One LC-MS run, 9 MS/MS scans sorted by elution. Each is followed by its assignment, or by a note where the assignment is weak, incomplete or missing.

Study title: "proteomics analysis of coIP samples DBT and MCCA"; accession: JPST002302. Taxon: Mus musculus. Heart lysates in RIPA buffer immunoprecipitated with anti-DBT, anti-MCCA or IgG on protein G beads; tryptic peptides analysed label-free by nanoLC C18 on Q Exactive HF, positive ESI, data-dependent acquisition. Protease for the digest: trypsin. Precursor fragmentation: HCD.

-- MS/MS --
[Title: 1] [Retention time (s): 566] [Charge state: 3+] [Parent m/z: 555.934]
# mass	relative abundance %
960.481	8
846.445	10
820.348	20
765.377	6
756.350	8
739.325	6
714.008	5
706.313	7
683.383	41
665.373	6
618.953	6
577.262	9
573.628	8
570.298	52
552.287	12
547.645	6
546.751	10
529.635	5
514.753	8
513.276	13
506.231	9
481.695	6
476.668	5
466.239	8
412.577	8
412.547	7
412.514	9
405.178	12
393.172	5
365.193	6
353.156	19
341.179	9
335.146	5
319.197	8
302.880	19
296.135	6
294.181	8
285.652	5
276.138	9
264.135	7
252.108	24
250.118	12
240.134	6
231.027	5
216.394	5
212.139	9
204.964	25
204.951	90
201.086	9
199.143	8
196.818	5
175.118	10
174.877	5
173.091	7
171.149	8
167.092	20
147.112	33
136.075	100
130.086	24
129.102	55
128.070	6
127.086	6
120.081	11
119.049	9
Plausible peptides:
#1 M(+15.99)KETAENYLGH(+57.02)TAK (0.90)
Mods: oxidation on M1 and carbamidomethylation on H11
Molecular formula: C70H112N20O25S
Backbone bonds with an ion: 11 of 13
Observed mass: 1664.780 Da
Residues whose order the peaks leave open: M1-K2, T12-A13
Assignments: 129.102 (y1-H2O) | 130.086 (y1-NH3) | 136.075 (Y immonium) | 147.112 (y1) | 173.091 (int. TA) | 201.086 (int. AE) | 212.139 (b2-CH4SO) | 252.108 (int. GH(+57.02)) | 276.138 (b2) | 285.652 (y5++) | 296.135 (int. H(+57.02)T) | 319.197 (y3) | 335.146 (int. GH(+57.02)T-H2O) | 341.179 (b3-CH4SO) | 353.156 (int. GH(+57.02)T) | 365.193 (int. LGH(+57.02)) | 405.178 (b3) | 466.239 (int. LGH(+57.02)T) | 506.231 (b4) | 513.276 (y4) | 552.287 (y5-H2O) | 570.298 (y5) | 577.262 (b5) | 665.373 (y6-H2O) | 683.383 (y6) | 706.313 (b6) | 756.350 (b7-CH4SO) | 820.348 (b7) | 846.445 (y7) | 960.481 (y8)

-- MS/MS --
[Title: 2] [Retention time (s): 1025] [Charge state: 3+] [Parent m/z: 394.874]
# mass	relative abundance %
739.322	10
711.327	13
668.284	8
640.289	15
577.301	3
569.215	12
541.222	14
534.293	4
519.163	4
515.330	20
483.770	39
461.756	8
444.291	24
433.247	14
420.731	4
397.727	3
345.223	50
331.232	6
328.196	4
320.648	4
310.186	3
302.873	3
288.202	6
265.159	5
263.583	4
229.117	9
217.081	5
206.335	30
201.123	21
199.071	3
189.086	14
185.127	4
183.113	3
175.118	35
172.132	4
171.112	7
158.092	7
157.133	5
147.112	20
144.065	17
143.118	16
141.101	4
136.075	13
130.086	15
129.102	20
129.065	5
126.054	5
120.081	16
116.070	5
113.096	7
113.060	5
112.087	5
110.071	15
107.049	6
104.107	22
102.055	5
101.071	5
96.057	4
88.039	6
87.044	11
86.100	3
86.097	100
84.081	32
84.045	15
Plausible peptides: unassigned
Observed mass: 1181.600 Da

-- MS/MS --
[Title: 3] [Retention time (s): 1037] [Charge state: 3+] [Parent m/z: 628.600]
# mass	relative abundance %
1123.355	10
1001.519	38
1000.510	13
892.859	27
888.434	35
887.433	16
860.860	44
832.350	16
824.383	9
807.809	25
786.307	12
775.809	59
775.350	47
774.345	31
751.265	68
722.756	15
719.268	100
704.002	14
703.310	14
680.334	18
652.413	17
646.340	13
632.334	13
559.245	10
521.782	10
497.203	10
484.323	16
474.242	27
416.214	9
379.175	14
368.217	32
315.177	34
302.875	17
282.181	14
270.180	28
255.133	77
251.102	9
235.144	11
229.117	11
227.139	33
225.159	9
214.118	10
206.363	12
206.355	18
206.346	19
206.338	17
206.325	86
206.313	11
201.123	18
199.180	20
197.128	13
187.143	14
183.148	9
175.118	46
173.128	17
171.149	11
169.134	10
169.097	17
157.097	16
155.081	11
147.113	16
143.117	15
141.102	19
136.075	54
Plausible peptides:
#1 VGLIGSC(+57.02)TNSSYEDM(+15.99)GR and a sodium ion in place of a proton (+21.982 Da), position not fixed by the fragments (0.40)
Observed mass: 1882.778 Da
Assignments: 136.075 (Y immonium) | 157.097 (b2) | 175.118 (y1) | 270.180 (b3) | 315.177 (y3-CH4SO) | 379.175 (y3) | 719.268 (y13-CH4SO++) | 722.756 (y12++) | 751.265 (y13++) | 775.809 (y14-CH4SO++) | 807.809 (y14++) | 860.860 (y16-CH4SO++) | 892.859 (y16++)

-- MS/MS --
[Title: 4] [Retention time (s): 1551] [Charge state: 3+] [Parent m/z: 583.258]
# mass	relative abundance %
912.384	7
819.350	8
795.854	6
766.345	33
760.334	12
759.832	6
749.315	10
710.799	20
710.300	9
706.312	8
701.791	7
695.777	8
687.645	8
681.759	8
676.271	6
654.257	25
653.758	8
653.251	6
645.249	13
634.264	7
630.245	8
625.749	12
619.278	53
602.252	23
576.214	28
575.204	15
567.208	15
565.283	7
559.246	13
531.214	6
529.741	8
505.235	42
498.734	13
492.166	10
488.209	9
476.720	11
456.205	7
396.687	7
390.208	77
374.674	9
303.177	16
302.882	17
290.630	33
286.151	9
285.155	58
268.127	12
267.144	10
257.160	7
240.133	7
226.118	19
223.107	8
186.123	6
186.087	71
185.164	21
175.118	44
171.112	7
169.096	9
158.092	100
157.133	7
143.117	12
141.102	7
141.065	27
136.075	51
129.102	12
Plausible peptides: not identified
Observed mass: 1746.752 Da

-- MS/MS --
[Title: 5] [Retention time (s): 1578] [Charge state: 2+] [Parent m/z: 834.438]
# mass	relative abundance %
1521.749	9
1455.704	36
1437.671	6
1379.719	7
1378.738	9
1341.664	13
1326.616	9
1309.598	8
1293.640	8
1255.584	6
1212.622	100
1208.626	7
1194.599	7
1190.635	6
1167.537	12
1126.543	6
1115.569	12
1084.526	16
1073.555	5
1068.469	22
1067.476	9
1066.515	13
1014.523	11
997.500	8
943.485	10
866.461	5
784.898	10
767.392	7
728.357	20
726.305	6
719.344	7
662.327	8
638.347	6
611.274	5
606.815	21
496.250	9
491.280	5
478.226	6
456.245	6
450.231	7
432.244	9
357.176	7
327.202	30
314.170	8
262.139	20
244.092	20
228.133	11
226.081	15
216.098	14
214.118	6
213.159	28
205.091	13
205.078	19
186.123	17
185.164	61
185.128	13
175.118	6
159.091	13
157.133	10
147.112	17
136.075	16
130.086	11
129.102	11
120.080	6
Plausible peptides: no confident match
Observed mass: 1666.861 Da

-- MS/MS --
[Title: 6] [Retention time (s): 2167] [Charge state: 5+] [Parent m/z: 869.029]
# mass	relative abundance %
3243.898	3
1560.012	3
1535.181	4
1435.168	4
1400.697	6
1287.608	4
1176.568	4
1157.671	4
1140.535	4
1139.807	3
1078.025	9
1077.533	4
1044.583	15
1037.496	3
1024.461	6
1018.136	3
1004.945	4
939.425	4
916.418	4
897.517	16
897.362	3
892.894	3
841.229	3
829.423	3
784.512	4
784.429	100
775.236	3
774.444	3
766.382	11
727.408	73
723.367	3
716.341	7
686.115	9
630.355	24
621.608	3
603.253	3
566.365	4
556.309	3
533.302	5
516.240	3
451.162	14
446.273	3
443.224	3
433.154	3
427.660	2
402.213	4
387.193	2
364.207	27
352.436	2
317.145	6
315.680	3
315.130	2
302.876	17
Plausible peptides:
#1 SSAAQAIHPGYGFLSENM(+15.99)EFAELC(+57.02)KQEGIIFIGPPSSAIR isolated at M+2 (0.90)
Mods: oxidation on M18 and carbamidomethylation on C24
Molecular formula: C193H296N50O60S2
Backbone bonds with an ion: 16 of 39
Observed mass: 4340.109 Da (M+2 peak)
Residues whose order the peaks leave open: S1-A4, Q5-A6, I7-H8, P9-G12, S15-M18, E19-G28, S37-R40
Assignments: 315.130 (int. QEG) | 315.680 (y6++) | 317.145 (b4) | 364.207 (y7++) | 402.213 (int. LC(+57.02)K) | 443.224 (int. KQEG) | 446.273 (y4) | 516.240 (b6) | 533.302 (y5) | 630.355 (y6) | 727.408 (y7) | 766.382 (b8) | 784.429 (y8) | 897.517 (y9) | 939.425 (b18++) | 1044.583 (y10) | 1140.535 (b12) | 1157.671 (y11) | 1287.608 (b13) | 1400.697 (b14) | 1535.181 (b28++)

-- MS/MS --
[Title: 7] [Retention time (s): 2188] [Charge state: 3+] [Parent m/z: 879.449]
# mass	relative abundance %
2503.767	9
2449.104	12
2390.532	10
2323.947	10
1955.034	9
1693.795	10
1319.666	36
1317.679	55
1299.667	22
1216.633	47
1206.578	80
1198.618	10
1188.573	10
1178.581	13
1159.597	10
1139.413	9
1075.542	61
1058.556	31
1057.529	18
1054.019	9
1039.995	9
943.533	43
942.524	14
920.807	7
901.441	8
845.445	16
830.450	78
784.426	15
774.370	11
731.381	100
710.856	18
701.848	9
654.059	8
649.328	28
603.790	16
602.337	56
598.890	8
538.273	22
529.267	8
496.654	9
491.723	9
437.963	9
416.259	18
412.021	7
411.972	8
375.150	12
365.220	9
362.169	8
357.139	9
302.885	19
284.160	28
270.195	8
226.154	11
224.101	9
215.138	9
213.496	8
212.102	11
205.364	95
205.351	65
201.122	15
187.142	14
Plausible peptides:
#1 (+42.01)-LQVEHPVTEMITGTDLVEWQLR (0.60)
Observed mass: 2635.325 Da
Assignments: 187.142 (int. IT-CO) | 201.122 (int. VT) | 215.138 (int. IT) | 284.160 (b2) | 365.220 (b3-H2O) | 375.150 (int. TGTD) | 416.259 (y3) | 529.267 (b9-H2O++) | 538.273 (b9++) | 602.337 (y4) | 603.790 (b10++) | 649.328 (b5) | 701.848 (b12-H2O++) | 710.856 (b12++) | 731.381 (y5) | 830.450 (y6) | 845.445 (b7) | 943.533 (y7) | 1054.019 (y18-H2O++) | 1057.529 (b9-H2O) | 1058.556 (y8) | 1075.542 (b9) | 1159.597 (y9) | 1178.581 (a10) | 1188.573 (b10-H2O) | 1198.618 (y10-H2O) | 1206.578 (b10) | 1216.633 (y10) | 1299.667 (y11-H2O) | 1317.679 (y11) | 1319.666 (b11) | 1693.795 (b15)

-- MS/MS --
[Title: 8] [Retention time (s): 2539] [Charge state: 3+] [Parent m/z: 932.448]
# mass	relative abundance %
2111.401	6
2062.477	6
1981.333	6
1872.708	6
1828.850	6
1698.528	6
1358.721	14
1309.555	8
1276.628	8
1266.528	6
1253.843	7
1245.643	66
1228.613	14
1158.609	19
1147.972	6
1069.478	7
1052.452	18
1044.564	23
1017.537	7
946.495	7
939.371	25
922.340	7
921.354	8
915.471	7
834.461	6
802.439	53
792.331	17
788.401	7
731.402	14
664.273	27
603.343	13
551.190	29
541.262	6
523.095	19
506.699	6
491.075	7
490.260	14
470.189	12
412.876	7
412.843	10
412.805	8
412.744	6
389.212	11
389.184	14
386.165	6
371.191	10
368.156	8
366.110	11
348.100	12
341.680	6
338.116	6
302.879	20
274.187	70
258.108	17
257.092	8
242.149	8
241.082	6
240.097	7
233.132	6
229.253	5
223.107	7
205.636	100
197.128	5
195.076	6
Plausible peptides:
#1 (+42.01)-YC(+57.02)GQLQM(+15.99)IQEQISNLEAQITDVR (0.85)
Mods: acetylation on the N-terminus, carbamidomethylation on C2 and oxidation on M7
Molecular formula: C117H191N33O42S2
Backbone bonds with an ion: 17 of 22
Observed mass: 2794.322 Da
Residues whose order the peaks leave open: Y1-C2, G3-Q4, Q9-E10, L15-E16, V22-R23
Assignments: 240.097 (int. QE-H2O) | 242.149 (int. QL) | 258.108 (int. QE) | 274.187 (y2) | 338.116 (a2) | 348.100 (b2-H2O) | 366.110 (b2) | 368.156 (int. QEQ-H2O) | 371.191 (int. IQE) | 386.165 (int. QEQ) | 389.184 (int. LQM(+15.99)) | 389.212 (y3) | 490.260 (y4) | 551.190 (b4) | 603.343 (y5) | 664.273 (b5) | 731.402 (y6) | 792.331 (b6) | 802.439 (y7) | 921.354 (b7-H2O) | 922.340 (b7-NH3) | 939.371 (b7) | 1044.564 (y9) | 1052.452 (b8) | 1158.609 (y10) | 1228.613 (y11-NH3) | 1245.643 (y11) | 1309.555 (b10) | 1358.721 (y12)

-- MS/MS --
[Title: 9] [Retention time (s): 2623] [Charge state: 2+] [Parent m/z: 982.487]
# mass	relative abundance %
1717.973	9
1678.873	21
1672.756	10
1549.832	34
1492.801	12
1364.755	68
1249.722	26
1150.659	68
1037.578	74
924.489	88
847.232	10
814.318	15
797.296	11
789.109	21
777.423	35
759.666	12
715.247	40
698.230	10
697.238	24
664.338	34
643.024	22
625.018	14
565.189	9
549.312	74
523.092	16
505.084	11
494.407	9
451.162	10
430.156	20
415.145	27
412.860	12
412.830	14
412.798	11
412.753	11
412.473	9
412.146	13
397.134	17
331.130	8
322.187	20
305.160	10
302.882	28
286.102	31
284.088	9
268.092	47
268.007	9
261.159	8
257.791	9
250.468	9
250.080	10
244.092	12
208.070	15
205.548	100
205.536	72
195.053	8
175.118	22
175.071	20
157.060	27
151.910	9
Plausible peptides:
#1 (+42.01)-DQEGQDVLLFIDNIFR (0.55)
Observed mass: 1962.959 Da
Assignments: 175.118 (y1) | 244.092 (int. QD) | 261.159 (int. LF) | 268.092 (b2-H2O) | 286.102 (b2) | 305.160 (y2-NH3) | 322.187 (y2) | 397.134 (b3-H2O) | 415.145 (b3) | 430.156 (int. EGQD) | 549.312 (y4) | 664.338 (y5) | 697.238 (b6-H2O) | 698.230 (b6-NH3) | 715.247 (b6) | 777.423 (y6) | 797.296 (b7-NH3) | 814.318 (b7) | 924.489 (y7) | 1037.578 (y8) | 1150.659 (y9) | 1249.722 (y10) | 1364.755 (y11) | 1492.801 (y12) | 1549.832 (y13) | 1678.873 (y14)